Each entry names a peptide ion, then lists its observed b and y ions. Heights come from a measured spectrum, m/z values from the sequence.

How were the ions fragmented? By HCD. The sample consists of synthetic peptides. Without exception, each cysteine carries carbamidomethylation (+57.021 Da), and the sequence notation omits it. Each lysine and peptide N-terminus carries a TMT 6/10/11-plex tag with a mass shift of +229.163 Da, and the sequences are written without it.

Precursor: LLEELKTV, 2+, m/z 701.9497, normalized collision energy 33
| 219.134 | 6 | = y2
| 343.254 | 100 | = b1
| 456.338 | 49 | = b2
| 474.284 | 27 | = y6(2+)
| 576.392 | 26 | = y3
| 585.381 | 35 | = b3
| 592.886 | 93 | = b6(2+)
| 643.410 | 64 | = b7(2+)
| 689.476 | 30 | = y4
| 714.424 | 42 | = b4
| 818.518 | 36 | = y5
| 827.508 | 24 | = b5
| 947.561 | 35 | = y6
| 1060.645 | 57 | = y7

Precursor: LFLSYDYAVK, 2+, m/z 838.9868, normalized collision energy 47
| 343.254 | 100 | = b1
| 376.276 | 44 | = y1
| 475.344 | 16 | = y2
| 490.323 | 66 | = b2
| 546.381 | 9 | = y3
| 603.407 | 24 | = b3
| 690.439 | 15 | = b4
| 709.445 | 9 | = y4
| 824.472 | 3 | = y5
| 853.502 | 3 | = b5
| 968.529 | 26 | = b6
| 987.535 | 1 | = y6
| 1074.567 | 1 | = y7
| 1131.592 | 2 | = b7

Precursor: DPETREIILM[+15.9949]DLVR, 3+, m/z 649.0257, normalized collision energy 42
| 175.119 | 57 | = y1
| 274.187 | 4 | = y2
| 345.197 | 100 | = b1
| 387.271 | 57 | = y3
| 414.724 | 9 | = b5(2+)
| 442.250 | 5 | = b2
| 479.246 | 9 | = b6(2+)
| 502.298 | 7 | = y4
| 535.788 | 9 | = b7(2+)
| 571.292 | 27 | = b3
| 592.330 | 14 | = b8(2+)
| 648.872 | 9 | = b9(2+)
| 672.340 | 4 | = b4
| 687.892 | 1 | = y11(2+)
| 762.418 | 1 | = y6
| 779.903 | 3 | = b11(2+)
| 800.940 | 1 | = y13(2+)

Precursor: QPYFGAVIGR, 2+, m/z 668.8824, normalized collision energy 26
| 175.119 | 11 | = y1
| 232.140 | 2 | = y2
| 345.224 | 2 | = y3
| 358.229 | 100 | = b1
| 444.293 | 3 | = y4
| 455.282 | 2 | = b2
| 490.272 | 3 | = y9(2+)
| 618.345 | 5 | = b3
| 719.420 | 5 | = y7
| 765.413 | 5 | = b4
| 822.435 | 4 | = b5
| 882.483 | 2 | = y8
| 893.472 | 11 | = b6
| 979.536 | 99 | = y9
| 992.540 | 13 | = b7
| 1105.624 | 5 | = b8
| 1162.646 | 6 | = b9

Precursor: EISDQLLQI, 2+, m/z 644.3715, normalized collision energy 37
| 132.102 | 3 | = y1
| 260.160 | 9 | = y2
| 359.213 | 10 | = b1
| 373.245 | 1 | = y3
| 472.297 | 16 | = b2
| 559.329 | 11 | = b3
| 674.356 | 45 | = b4
| 802.414 | 100 | = b5
| 915.498 | 50 | = b6
| 1028.583 | 10 | = b7

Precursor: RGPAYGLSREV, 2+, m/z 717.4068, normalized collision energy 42
| 118.086 | 6 | = y1
| 386.271 | 84 | = b1
| 387.727 | 8 | = b5(2+)
| 403.230 | 12 | = y3
| 416.237 | 41 | = b6(2+)
| 443.293 | 14 | = b2
| 472.779 | 27 | = b7(2+)
| 490.262 | 18 | = y4
| 516.295 | 22 | = b8(2+)
| 594.346 | 100 | = b9(2+)
| 603.346 | 81 | = y5
| 611.383 | 10 | = b4
| 658.867 | 40 | = b10(2+)
| 660.367 | 22 | = y6
| 823.431 | 20 | = y7
| 831.467 | 30 | = b6
| 991.521 | 31 | = y9
| 1031.583 | 29 | = b8
| 1048.542 | 93 | = y10

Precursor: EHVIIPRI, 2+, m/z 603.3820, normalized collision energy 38
| 354.716 | 19 | = b4(2+)
| 359.213 | 73 | = b1
| 385.256 | 55 | = y3
| 496.272 | 85 | = b2
| 498.340 | 33 | = y4
| 537.835 | 31 | = b7(2+)
| 595.340 | 98 | = b3
| 611.424 | 37 | = y5
| 708.424 | 100 | = b4
| 710.492 | 32 | = y6
| 821.508 | 43 | = b5
| 847.551 | 63 | = y7

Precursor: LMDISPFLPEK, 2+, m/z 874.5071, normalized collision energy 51
| 343.254 | 42 | = b1
| 376.276 | 22 | = y1
| 474.295 | 18 | = b2
| 505.318 | 5 | = y2
| 589.322 | 100 | = b3
| 602.371 | 17 | = y3
| 702.406 | 8 | = b4
| 715.455 | 2 | = y4
| 789.438 | 6 | = b5
| 886.491 | 1 | = b6

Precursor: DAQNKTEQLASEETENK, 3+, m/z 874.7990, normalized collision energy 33
| 345.197 | 90 | = b1
| 376.276 | 100 | = y1
| 416.234 | 17 | = b2
| 490.319 | 45 | = y2
| 508.300 | 19 | = b5(2+)
| 544.293 | 24 | = b3
| 558.824 | 12 | = b6(2+)
| 619.361 | 22 | = y3
| 623.346 | 64 | = b7(2+)
| 658.336 | 18 | = b4
| 687.375 | 85 | = b8(2+)
| 720.409 | 31 | = y4
| 743.917 | 36 | = b9(2+)
| 779.435 | 32 | = b10(2+)
| 822.951 | 11 | = b11(2+)
| 849.452 | 23 | = y5
| 887.473 | 11 | = b12(2+)
| 951.994 | 9 | = b13(2+)
| 978.494 | 15 | = y6
| 1002.518 | 4 | = b14(2+)
| 1015.594 | 6 | = b5
| 1065.526 | 38 | = y7
| 1116.641 | 6 | = b6
| 1124.061 | 4 | = b16(2+)
| 1136.563 | 34 | = y8
| 1139.600 | 10 | = y16(2+)
| 1245.684 | 12 | = b7
| 1249.647 | 10 | = y9
| 1373.743 | 15 | = b8
| 1377.706 | 5 | = y10
| 1557.864 | 5 | = b10
| 1607.796 | 6 | = y12

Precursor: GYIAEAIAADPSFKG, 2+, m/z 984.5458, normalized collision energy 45
| 287.192 | 69 | = b1
| 433.297 | 21 | = y2
| 450.255 | 100 | = b2
| 563.339 | 47 | = b3
| 580.366 | 12 | = y3
| 634.376 | 38 | = b4
| 667.398 | 7 | = y4
| 763.419 | 48 | = b5
| 764.450 | 47 | = y5
| 834.456 | 25 | = b6
| 947.540 | 6 | = b7
| 1018.577 | 3 | = b8
| 1204.641 | 1 | = b10

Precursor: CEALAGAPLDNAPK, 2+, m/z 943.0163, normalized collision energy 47
| 376.276 | 32 | = y1
| 390.201 | 57 | = b1
| 473.328 | 72 | = y2
| 519.243 | 100 | = b2
| 544.366 | 7 | = y3
| 590.281 | 82 | = b3
| 658.409 | 4 | = y4
| 703.365 | 38 | = b4
| 773.435 | 2 | = y5
| 774.402 | 19 | = b5
| 831.423 | 23 | = b6
| 902.460 | 7 | = b7

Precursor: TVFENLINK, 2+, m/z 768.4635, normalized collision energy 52
| 331.218 | 100 | = b1
| 376.276 | 14 | = y1
| 430.286 | 47 | = b2
| 490.319 | 13 | = y2
| 577.355 | 22 | = b3
| 603.403 | 4 | = y3
| 706.397 | 24 | = b4
| 716.487 | 2 | = y4
| 820.440 | 14 | = b5
| 933.524 | 1 | = b6